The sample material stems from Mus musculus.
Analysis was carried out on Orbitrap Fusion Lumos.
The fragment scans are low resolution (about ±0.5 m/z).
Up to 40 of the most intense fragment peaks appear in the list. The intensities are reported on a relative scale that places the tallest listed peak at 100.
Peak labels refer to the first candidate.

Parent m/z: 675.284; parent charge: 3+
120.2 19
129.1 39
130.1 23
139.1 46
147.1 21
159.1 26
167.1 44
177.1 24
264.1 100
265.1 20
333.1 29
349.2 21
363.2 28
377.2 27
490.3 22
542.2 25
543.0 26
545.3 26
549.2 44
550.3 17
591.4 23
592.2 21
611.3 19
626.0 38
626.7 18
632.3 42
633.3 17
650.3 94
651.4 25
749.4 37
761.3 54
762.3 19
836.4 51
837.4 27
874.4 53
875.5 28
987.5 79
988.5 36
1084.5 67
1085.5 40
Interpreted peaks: nothing assigned
Proposed peptide: unidentified
Neutral mass: 2022.830 Da